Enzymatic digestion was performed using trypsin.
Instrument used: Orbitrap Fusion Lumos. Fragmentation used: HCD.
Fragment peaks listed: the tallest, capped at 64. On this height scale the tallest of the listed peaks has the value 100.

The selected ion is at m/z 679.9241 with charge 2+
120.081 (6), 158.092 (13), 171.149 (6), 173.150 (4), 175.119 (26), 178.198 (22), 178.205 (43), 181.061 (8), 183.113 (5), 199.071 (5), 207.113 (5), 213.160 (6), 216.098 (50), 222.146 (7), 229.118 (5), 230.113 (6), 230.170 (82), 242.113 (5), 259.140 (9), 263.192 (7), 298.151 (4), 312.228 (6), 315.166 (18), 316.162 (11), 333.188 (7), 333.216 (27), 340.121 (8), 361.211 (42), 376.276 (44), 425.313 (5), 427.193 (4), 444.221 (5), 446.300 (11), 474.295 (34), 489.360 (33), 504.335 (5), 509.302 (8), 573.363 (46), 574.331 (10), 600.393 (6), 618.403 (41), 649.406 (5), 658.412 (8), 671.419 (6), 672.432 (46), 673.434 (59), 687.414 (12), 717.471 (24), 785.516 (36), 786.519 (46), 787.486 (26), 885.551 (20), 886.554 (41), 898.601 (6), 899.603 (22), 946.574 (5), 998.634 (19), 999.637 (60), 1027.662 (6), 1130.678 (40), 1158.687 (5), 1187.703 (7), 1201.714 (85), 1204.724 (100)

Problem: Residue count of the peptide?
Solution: 10 amino acid residues.

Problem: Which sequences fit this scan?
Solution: (+229.16)-MLVVLLQGTR, almost certain, 99%

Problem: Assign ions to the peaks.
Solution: 230.170 (intact tag); 672.432 (b4); 573.363 (b3); 361.211 (b1); 785.516 (b5); 474.295 (b2); 333.216 (a1); 175.119 (y1); 885.551 (y8); 998.634 (y9); 158.092 (y1-NH3); 687.414 (y6); 446.300 (a2); 316.162 (y3-NH3); 574.331 (y5); 259.140 (y2-NH3); 333.188 (y3); 312.228 (internal LVV); 898.601 (b6); 444.221 (y4-NH3); 425.313 (internal LVVL)

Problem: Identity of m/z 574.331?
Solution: m/z 574.331 is assigned as y5, that is, the last 5 residues (LQGTR), charge 1+.

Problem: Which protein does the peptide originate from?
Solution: Annexin A6 (Anxa6, P14824), residues 157 to 166 (shared; other genes: 1).

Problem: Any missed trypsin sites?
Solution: None.

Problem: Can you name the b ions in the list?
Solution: b1, b2, b3, b4, b5 and b6.